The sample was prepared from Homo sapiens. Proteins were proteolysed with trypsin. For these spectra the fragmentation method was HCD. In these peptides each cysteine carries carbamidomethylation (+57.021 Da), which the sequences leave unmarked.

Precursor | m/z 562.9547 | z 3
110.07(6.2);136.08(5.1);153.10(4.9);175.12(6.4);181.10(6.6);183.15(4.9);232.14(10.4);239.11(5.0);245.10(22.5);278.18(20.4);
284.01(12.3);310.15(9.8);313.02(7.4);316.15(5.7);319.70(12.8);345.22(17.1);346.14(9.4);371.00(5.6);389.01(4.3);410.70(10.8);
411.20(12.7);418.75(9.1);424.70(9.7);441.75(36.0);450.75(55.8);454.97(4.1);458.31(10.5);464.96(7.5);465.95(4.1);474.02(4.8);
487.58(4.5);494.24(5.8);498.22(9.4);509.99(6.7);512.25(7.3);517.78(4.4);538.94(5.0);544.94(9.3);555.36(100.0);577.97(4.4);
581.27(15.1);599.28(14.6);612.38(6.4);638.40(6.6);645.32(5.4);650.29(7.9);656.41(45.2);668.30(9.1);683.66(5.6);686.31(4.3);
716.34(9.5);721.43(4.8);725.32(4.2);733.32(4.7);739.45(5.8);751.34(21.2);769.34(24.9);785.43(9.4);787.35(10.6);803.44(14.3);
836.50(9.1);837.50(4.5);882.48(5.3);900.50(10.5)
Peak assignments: 110.07 (H immonium) | 175.12 (y1) | 232.14 (y2) | 239.11 (internal-TH) | 245.10 (internal-PM(ox)) | 278.18 (y5++) | 310.15 (b3) | 319.70 (y6-H2O++) | 345.22 (y3) | 346.14 (internal-TPM(ox)) | 411.20 (b4) | 418.75 (y8-CH4SO++) | 441.75 (y8-H2O++) | 450.75 (y8++) | 458.31 (y4) | 494.24 (b5-H2O) | 512.25 (b5) | 555.36 (y5) | 581.27 (b6-H2O) | 599.28 (b6) | 638.40 (y6-H2O) | 656.41 (y6) | 668.30 (b7-H2O) | 686.31 (b7) | 769.34 (b8-H2O) | 785.43 (y7-H2O) | 787.35 (b8) | 803.44 (y7) | 836.50 (y8-CH4SO) | 882.48 (y8-H2O) | 900.50 (y8)
Proposed sequence: ATHTTSSTPM(ox)TPLLGR, 0.99
Modified residues: oxidation on M10
Formula: C70H119N21O25S
Precursor mass error: +0.9 ppm
Observed mass: 1685.842 Da